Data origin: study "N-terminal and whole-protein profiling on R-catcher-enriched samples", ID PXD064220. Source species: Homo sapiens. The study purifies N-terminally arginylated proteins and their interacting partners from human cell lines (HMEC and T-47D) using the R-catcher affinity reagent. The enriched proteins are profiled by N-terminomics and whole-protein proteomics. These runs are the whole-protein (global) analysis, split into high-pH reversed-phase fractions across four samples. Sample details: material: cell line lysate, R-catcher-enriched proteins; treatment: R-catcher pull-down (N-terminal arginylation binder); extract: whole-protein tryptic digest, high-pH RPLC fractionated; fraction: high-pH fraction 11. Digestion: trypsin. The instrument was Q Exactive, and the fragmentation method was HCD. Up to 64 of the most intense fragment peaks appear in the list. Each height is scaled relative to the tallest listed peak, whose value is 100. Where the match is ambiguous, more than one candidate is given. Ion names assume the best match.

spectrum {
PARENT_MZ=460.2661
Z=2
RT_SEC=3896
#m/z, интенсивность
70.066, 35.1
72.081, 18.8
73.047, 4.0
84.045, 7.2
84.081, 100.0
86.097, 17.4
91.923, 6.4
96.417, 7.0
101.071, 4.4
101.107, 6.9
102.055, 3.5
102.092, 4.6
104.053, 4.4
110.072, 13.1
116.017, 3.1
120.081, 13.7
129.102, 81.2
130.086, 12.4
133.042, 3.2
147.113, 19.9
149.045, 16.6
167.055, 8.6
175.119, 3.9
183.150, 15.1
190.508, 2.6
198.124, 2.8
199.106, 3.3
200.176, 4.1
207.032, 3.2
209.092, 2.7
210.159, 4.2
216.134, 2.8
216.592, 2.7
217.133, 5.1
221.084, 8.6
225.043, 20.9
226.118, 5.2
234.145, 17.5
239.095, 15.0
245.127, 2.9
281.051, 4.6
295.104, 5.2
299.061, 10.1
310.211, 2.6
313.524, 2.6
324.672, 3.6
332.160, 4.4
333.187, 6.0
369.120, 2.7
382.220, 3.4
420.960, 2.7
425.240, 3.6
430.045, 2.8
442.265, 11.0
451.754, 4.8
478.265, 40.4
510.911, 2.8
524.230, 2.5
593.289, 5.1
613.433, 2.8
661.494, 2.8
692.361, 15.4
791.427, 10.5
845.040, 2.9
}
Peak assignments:
147.113: y1
234.145: y2
478.265: y4
593.289: y5
692.361: y6
791.427: y7
442.265: b4
129.102: y1-H2O
130.086: y1-NH3
216.134: y2-H2O
210.159: b2-H2O
310.211: b3-NH3
425.240: b4-NH3
101.107: a1
200.176: a2
451.754: parent-NH3(2+)
332.160: int. PFS
70.066: imm(P)
72.081: imm(V)
84.081: imm(K-NH3)
120.081: imm(F)
First choice: KVVDPFSK
Chance of being right: 0.99
PTMs: none; Intensity explained: 62%; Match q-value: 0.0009; Source protein: Small ribosomal subunit protein eS1 (RPS3A, P61247); Position in protein: 20-27; Protein's organism: Homo sapiens; Order not fixed by the main ion series: P5-F6